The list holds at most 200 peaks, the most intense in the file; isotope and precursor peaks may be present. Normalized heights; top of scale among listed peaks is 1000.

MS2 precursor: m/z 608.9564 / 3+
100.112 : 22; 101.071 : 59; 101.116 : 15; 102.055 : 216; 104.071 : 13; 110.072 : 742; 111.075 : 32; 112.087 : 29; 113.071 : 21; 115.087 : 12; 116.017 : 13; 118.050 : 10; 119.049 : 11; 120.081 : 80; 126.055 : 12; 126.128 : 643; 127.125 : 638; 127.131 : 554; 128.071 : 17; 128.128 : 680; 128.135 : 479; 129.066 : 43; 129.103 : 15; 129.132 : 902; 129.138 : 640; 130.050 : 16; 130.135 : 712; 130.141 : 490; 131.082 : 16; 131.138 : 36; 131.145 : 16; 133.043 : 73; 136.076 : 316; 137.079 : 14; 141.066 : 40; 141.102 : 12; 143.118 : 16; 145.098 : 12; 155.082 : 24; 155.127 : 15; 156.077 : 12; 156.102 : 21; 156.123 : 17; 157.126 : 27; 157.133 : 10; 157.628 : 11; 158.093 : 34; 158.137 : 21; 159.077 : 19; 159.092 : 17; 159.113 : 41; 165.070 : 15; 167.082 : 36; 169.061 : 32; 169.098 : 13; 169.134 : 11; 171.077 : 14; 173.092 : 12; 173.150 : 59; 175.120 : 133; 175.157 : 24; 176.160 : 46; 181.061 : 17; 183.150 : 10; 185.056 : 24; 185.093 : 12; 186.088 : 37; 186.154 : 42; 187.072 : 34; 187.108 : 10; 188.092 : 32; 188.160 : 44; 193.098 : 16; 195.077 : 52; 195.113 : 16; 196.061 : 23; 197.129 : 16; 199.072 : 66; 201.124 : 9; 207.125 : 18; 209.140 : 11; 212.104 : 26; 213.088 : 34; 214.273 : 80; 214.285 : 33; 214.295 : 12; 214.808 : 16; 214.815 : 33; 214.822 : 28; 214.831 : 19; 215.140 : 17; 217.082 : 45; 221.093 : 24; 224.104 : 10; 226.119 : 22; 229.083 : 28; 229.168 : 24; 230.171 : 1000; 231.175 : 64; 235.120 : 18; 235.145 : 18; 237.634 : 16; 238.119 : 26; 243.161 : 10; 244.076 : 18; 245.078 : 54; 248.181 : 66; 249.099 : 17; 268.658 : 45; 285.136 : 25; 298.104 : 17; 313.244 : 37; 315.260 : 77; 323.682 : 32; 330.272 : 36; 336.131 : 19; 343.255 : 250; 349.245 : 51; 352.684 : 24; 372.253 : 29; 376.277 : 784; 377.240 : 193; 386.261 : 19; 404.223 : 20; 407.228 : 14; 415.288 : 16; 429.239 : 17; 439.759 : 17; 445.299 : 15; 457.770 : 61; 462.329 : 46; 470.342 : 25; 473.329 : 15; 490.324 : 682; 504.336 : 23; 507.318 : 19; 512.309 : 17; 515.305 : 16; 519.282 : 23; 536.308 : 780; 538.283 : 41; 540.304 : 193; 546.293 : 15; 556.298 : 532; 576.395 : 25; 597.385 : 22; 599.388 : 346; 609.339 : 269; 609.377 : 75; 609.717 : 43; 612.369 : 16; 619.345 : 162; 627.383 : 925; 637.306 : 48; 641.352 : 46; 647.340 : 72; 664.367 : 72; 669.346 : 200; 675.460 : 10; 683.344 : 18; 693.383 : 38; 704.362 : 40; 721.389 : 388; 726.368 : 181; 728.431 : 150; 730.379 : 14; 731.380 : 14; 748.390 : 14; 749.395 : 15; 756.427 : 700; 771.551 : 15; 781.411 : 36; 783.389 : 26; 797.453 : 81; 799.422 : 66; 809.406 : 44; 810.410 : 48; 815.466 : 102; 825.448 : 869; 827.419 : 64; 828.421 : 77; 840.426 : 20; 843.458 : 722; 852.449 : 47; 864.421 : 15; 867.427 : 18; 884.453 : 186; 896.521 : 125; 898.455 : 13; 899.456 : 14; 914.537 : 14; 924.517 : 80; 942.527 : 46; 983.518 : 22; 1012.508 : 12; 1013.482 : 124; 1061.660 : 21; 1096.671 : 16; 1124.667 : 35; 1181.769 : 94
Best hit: [TMT6plex]-FYEGTADEM[Oxidation]C[Carbamidomethyl]K[TMT6plex] - very strong, 98%
Modifications: a TMT 6/10/11-plex tag on the N-terminus, oxidation on M9, carbamidomethylation on C10 and a TMT 6/10/11-plex tag on K11; Chemical formula: C73[13C]8H123N15[15N]2O26S2; Theoretical neutral mass: 1823.8476 Da; Error: -0.1 ppm; Explained intensity: 49%; Bonds covered: 10 of 10; Taxon: Homo sapiens; Order not fixed by the main ion series: none
Peaks accounted for: y1 +K[TMT6plex] 376.277, y2 +C[Carbamidomethyl] 536.308, y2^2 268.658, y3 +M[Oxidation] 683.344, b1 +[TMT6plex]-F 377.240, b2 +Y 540.304, b3 +E 669.346, b4 +G 726.368, b5 +T 827.419, b6 +A 898.455, b7 +D 1013.482, y2-17 519.282, y3-64 619.345, y4-64 748.390, b5-18 809.406, a1 349.245, a2 512.309, a3 641.352, a5 799.422, E immonium 102.055, F immonium 120.081, C(cam) immonium 133.043, Y immonium 136.076, tag ion 230.171, reporter 126.128, reporter 127.125, reporter 127.131, reporter 128.128, reporter 128.135, reporter 129.132, reporter 129.138, reporter 130.135, reporter 130.141, reporter 131.138, reporter 131.145, Y immonium M+1 137.079, tag ion M+1 231.175, b6 M+1 899.456

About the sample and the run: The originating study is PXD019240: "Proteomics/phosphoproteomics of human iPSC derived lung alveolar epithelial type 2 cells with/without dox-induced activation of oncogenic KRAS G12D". Sample species: Homo sapiens. Recorded for this sample: strain: iPSC line with NKX2-1 GFP and SFTPC tdTomato reporters; material: iPSC-derived alveolar epithelial type 2 cells; genotype: doxycycline-inducible KRAS G12D in AAVS1; extract: whole proteome; tmt mix: doxycycline vs vehicle. Peptides were generated by digestion with trypsin. Acquired on Q Exactive HF-X. Where isotope peaks gave a fragment's charge, it was converted to its singly charged m/z.